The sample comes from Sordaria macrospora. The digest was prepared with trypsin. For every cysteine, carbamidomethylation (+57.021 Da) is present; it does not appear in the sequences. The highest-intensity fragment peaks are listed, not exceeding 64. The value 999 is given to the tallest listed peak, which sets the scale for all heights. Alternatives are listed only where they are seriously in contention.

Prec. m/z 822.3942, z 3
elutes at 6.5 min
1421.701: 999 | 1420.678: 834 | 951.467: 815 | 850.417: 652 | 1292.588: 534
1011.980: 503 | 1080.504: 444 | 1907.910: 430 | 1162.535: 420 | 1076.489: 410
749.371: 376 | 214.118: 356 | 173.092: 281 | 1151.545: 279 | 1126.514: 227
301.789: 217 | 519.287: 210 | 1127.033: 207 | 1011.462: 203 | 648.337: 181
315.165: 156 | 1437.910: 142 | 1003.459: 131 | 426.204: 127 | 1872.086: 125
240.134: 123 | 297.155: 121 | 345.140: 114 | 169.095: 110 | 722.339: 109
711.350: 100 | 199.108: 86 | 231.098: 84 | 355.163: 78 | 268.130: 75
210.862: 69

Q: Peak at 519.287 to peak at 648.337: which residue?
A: Observed difference: 129.050. Matching residue: glutamate (E). Residue mass: 129.043.

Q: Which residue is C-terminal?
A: Lysine, written K.

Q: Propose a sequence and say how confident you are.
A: AAATENTEEKPTAAETTTESERK
Confidence: high

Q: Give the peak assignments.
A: [(173.092, "int. AT"), (199.108, "int. PT"), (214.118, "b3"), (231.098, "int. TE"), (297.155, "b4-H2O"), (315.165, "b4"), (345.140, "int. TEN"), (426.204, "b5-H2O"), (519.287, "y4"), (648.337, "y5"), (749.371, "y6"), (850.417, "y7"), (951.467, "y8"), (1011.462, "y18^2"), (1080.504, "y9"), (1126.514, "y20^2"), (1151.545, "y10"), (1420.678, "y13"), (1907.910, "y17")]

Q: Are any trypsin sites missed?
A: 1 left uncut: after R22.

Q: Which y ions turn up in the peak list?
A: y4, y5, y6, y7, y8, y9, y10, y13, y17, y18 and y20.

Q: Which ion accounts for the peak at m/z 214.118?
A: Peak m/z 214.118 -> b3: the first 3 residues (AAA), charge 1+.

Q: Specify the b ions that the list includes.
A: b3 and b4.